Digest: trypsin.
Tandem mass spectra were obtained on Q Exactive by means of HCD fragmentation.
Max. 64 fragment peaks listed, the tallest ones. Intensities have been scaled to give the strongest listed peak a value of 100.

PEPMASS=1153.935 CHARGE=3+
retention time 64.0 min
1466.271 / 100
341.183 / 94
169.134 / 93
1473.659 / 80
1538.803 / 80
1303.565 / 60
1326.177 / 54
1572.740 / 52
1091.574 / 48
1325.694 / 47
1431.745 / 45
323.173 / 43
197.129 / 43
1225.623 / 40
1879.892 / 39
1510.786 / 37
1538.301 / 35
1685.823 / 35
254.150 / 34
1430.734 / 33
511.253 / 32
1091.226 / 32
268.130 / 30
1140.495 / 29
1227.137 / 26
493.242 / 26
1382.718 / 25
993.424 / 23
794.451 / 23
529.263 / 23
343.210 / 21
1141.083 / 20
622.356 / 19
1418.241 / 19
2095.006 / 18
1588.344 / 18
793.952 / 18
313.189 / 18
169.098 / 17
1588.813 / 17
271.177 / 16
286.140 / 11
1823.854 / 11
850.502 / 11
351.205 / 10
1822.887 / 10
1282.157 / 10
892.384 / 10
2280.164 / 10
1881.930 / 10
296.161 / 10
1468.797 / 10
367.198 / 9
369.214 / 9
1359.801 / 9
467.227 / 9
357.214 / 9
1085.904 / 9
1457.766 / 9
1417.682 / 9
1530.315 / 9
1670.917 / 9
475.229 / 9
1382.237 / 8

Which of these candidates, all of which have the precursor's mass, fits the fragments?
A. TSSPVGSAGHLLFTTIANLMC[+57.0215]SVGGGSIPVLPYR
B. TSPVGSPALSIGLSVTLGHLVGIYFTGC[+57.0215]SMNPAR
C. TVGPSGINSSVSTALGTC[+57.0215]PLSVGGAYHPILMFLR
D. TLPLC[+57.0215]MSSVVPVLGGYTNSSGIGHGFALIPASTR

The answer is B. Matched b and y fragment ions: 2 for A, 19 for B, 0 for C and 0 for D.

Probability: 99%
Ion assignments:
y3 343.210
y8 892.384
y9 993.424
y10 1140.495
y11 1303.565
y13 1473.659
y14 1572.740
y15 1685.823
y16 1822.887
y17 1879.892
y21 2280.164
y23^2+ 1225.623
y24^2+ 1282.157
y25^2+ 1325.694
y26^2+ 1382.237
y28^2+ 1466.271
y30^2+ 1538.301
b3 286.140
b6 529.263
y28-NH3^2+ 1457.766
b3-H2O 268.130
b4-H2O 367.198
b6-H2O 511.253
internal PA 169.098
internal PV-CO 169.134
internal PV 197.129
internal PVG 254.150
internal SPVG 341.183
internal GLSV 357.214
internal SPAL 369.214
y30^2+ iso1 1538.803